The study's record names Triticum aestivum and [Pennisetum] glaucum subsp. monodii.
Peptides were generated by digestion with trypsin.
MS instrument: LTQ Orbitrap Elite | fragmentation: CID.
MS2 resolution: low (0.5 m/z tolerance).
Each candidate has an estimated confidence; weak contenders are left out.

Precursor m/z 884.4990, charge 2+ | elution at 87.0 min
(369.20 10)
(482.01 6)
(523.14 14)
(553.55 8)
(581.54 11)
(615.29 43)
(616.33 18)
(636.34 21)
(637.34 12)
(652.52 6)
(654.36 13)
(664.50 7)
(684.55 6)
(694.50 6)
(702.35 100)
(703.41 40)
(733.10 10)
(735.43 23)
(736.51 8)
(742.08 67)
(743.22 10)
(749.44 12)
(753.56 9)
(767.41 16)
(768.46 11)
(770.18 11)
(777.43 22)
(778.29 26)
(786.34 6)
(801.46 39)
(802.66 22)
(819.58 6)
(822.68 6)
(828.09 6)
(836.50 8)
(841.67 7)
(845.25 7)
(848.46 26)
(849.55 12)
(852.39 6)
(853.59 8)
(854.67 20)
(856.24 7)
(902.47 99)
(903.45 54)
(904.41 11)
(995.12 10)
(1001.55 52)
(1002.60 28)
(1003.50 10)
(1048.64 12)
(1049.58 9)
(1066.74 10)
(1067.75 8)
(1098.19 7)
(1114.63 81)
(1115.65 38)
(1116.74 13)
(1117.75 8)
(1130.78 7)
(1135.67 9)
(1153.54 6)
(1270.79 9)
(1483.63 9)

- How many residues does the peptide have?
  It contains 17 residues.

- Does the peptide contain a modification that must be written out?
  Modifications to report: none.

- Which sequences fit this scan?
  ITAPDGVLVTVSPETLR, confident, 99%

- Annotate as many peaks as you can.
  615.29 y5, 616.33 y5 iso1, 636.34 b7-H2O, 654.36 b7, 702.35 y6, 703.41 y6 iso1, 742.08 y14++, 749.44 b8-H2O, 767.41 b8, 777.43 y15++, 801.46 y7, 802.66 y7 iso1, 828.09 y16++, 848.46 b9-H2O, 849.55 b9-H2O iso1, 902.47 y8, 903.45 y8 iso1, 1001.55 y9, 1002.60 y9 iso1, 1048.64 b11-H2O, 1049.58 b11-H2O iso1, 1066.74 b11, 1067.75 b11 iso1, 1114.63 y10, 1115.65 y10 iso1, 1135.67 b12-H2O, 1153.54 b12, 1270.79 y12

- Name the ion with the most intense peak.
  m/z: 702.35 | Ion: y6 | Description: the last 6 residues (SPETLR), charge 1+

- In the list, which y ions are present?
  y5, y6, y7, y8, y9, y10, y12, y14, y15 and y16.